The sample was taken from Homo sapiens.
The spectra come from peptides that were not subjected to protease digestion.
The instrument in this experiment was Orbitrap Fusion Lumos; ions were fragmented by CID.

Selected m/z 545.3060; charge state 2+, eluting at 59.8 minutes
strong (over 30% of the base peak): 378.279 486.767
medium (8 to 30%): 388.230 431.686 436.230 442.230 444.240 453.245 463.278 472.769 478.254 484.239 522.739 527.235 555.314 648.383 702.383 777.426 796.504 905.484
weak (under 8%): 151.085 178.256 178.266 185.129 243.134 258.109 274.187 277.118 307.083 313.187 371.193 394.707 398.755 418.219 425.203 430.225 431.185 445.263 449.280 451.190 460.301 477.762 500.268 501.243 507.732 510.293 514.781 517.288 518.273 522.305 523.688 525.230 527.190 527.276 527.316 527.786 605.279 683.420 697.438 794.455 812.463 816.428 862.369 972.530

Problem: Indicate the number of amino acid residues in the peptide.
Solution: It contains 9 residues.

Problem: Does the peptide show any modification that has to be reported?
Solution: No, none to report.

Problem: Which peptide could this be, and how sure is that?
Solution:
1. AIQEIFNRV (firm, 99%)

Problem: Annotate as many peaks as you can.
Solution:
  274.19 y2
  388.23 y3
  648.38 y5
  777.43 y6
  905.48 y7
  453.25 y7++
  185.13 b2
  313.19 b3
  442.23 b4
  555.31 b5
  702.38 b6
  816.43 b7
  972.53 b8
  486.77 b8++
  517.29 y4-H2O
  518.27 y4-NH3
  444.24 y7-H2O++
  425.20 b4-NH3
  477.76 b8-H2O++
  478.25 b8-NH3++
  527.32 a5
  243.13 EI internal
  258.11 QE internal
  371.19 IQE internal
  418.22 FNR internal